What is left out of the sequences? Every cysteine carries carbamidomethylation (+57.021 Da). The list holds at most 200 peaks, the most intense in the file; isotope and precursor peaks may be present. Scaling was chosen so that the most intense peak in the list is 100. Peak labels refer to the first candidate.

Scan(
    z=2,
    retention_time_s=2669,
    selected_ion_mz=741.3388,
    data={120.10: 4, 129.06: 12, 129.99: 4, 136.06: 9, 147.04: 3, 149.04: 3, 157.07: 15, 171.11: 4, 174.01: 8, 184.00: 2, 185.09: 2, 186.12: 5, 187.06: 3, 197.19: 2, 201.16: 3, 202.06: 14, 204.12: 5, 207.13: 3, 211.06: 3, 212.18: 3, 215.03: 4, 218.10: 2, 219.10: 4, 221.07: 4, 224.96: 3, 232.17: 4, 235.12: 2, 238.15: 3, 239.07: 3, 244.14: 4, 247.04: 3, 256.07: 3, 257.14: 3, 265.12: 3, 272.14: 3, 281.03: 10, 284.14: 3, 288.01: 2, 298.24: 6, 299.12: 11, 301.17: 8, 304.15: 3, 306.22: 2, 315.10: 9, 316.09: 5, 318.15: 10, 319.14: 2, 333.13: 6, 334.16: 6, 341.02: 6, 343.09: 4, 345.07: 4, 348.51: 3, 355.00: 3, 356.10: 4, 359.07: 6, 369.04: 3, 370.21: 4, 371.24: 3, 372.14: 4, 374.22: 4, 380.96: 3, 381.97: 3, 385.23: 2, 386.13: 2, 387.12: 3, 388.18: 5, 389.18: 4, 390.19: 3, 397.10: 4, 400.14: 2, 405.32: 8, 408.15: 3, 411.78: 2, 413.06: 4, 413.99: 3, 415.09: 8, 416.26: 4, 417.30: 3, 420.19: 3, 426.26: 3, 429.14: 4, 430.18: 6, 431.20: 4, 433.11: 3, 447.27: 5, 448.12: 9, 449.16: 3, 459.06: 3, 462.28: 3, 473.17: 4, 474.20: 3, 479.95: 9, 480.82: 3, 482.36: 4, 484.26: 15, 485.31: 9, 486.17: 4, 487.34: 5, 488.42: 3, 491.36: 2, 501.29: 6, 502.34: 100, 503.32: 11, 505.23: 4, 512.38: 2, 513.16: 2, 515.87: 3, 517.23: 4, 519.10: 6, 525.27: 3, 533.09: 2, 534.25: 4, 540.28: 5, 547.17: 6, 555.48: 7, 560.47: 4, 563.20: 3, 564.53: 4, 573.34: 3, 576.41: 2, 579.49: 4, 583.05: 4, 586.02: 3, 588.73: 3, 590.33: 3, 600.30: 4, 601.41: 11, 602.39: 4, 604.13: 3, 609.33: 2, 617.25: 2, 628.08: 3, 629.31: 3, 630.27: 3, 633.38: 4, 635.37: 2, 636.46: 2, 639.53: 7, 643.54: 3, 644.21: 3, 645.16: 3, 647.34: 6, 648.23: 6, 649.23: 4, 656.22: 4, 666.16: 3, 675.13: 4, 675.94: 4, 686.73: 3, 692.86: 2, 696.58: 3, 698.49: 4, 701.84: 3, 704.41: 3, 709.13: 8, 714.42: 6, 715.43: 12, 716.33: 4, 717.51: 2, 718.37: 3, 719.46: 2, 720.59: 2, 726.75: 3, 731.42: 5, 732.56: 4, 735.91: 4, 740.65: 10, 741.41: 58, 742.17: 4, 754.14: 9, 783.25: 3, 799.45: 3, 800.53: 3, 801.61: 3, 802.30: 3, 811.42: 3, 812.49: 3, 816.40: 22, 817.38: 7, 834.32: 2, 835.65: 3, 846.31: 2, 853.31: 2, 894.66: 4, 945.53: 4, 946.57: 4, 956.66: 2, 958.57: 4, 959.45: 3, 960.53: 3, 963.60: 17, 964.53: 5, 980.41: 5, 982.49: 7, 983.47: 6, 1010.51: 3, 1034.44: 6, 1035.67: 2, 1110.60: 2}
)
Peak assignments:
- y2, 204.12
- y3, 318.15
- y4, 405.32
- y5, 502.34
- y6, 601.41
- y7, 715.43
- y8, 816.40
- y9, 963.60
- b2, 202.06
- b3, 333.13
- b4, 448.12
- y1-H2O, 129.06
- y5-H2O, 484.26
- b2-NH3, 185.09
- b3-H2O, 315.10
- imm. F, 120.10
- b4 iso1, 449.16
- y5 iso1, 503.32
- y6 iso1, 602.39
- y7 iso1, 716.33
- y8 iso1, 817.38
- y9 iso1, 964.53
Likeliest peptide: NSMDAFTNVPSNGK
Confidence: 0.99
Mods: none
Molecular formula: C61H96N18O23S
Theoretical neutral mass: 1480.6616 Da
Mass error: +0.9 ppm
Share of listed intensity explained: 28%
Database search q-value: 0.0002
Protein: DNA gyrase subunit A (gyrA, A0ABU5LQP7)
Observed mass: 1480.663 Da
Order not shown by the fragments: N1-S2, G13-K14

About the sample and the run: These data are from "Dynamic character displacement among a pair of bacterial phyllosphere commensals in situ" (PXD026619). The study covers Rhizobium sp. Leaf68 and Sphingomonas sp. Leaf257. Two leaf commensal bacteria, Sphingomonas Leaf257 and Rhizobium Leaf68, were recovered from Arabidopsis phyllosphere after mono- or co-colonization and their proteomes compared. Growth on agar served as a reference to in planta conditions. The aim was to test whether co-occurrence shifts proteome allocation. Cell pellets lysed in urea with sonication, reduced, alkylated, trypsin digested, C18 desalted; analysed by nanoUPLC on Orbitrap Fusion Tribrid, 3% ACN/0.1% FA resolubilization. Proteolysis: trypsin. The peptide ions were fragmented by HCD; the mass spectrometer was Orbitrap Fusion. Expect fragment mass errors of up to 0.5 m/z.